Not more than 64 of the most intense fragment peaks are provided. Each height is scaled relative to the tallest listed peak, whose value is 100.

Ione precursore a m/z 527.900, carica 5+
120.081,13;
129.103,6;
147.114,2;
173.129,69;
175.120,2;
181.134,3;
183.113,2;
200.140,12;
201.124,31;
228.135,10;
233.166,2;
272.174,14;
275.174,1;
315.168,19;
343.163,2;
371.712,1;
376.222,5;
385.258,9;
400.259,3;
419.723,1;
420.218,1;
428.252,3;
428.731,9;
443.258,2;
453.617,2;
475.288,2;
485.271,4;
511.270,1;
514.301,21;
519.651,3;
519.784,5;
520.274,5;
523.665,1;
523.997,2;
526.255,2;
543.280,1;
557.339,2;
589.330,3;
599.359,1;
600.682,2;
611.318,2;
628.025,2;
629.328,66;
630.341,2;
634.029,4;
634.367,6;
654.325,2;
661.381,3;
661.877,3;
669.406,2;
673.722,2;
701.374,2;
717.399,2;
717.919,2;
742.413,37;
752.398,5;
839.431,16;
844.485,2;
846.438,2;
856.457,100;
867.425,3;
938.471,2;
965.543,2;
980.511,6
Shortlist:
#1 TPSHIVAIRPLKDGVISDFNVTQK, very likely
Modified residues: none; Formula: C118H195N33O35; Share of listed intensity explained: 8%; From protein: Cell shape-determining protein MreB (mreB, A0A8S0W1K4); Location: 56-79; Taxon: Acididesulfobacillus acetoxydans; Precursor neutral mass: 2634.464 Da
Interpreted peaks: 120.081 is imm F, 129.103 is y1-18, 147.114 is y1, 275.174 is y2, 376.222 is y3, 475.288 is y4, 589.330 is y5, 634.029 is b18^3, 634.367 is b18^3 iso1, 938.471 is y8, 965.543 is y17^2
Another precursor seems to contribute: SLNLDELPR (2+), giving 175.120 is y1, 201.124 is b2, 272.174 is y2, 315.168 is b3, 385.258 is y3, 428.252 is b4, 514.301 is y4, 543.280 is b5, 629.328 is y5, 742.413 is y6, 856.457 is y7

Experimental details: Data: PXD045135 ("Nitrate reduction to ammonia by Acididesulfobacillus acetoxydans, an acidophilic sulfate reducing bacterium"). In terms of species, the sample is from Acididesulfobacillus acetoxydans. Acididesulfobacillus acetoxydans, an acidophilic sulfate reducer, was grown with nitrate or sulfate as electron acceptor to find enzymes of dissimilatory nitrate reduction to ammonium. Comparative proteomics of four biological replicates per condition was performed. Recorded for this sample: strain: DSM 29876; material: cells; medium: anoxic basal medium with glycerol and yeast extract; time: mid-exponential phase; treatment: nitrate as electron acceptor (20 mM nitrate). Digestion was done with trypsin. Fragment spectra were generated by HCD and measured on Orbitrap Exploris 480.